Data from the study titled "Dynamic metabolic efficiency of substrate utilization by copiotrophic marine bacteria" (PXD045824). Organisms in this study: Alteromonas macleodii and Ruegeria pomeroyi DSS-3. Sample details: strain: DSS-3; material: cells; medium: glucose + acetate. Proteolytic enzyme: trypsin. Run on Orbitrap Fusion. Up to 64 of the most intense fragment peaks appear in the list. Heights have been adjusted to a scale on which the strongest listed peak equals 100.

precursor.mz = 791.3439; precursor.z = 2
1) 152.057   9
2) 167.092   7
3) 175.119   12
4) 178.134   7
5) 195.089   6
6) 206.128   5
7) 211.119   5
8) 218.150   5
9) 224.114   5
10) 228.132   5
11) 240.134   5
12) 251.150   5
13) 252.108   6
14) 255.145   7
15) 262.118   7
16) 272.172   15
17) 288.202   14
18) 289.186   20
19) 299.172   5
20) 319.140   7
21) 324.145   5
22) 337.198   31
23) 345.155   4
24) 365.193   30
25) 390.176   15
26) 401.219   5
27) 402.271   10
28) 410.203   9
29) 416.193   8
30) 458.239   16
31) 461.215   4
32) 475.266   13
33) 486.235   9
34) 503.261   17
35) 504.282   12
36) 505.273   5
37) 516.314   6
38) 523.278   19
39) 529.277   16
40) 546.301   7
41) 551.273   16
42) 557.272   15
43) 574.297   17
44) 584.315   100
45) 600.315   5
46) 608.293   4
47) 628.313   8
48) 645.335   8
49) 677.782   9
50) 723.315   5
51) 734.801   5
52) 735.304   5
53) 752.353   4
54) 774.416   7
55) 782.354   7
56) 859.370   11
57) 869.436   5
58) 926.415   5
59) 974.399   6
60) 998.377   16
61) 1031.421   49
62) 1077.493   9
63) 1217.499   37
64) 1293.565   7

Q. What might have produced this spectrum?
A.
#1 LGGHWGDC(cam)DPTNPR (99%)

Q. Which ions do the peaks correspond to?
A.
y5: 584.315
y9: 1031.421
y10: 1217.499
a4: 337.198
b4: 365.193
a5: 523.278
b9: 998.377
b5: 551.273
y2: 272.172
y1: 175.119
y7: 859.370
y11++: 677.782
int PTNP: 410.203
y2-NH3: 255.145
int GH-CO: 167.092
int GH: 195.089
int GGH: 252.108
y8: 974.399
b7: 723.315
b3: 228.132
int HW: 324.145
y13++ iso1: 735.304
y13++: 734.801
b6: 608.293

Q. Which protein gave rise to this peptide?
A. Metallo-beta-lactamase domain-containing protein (SPO2743, Q5LPV6, Ruegeria pomeroyi), residues 21 to 34.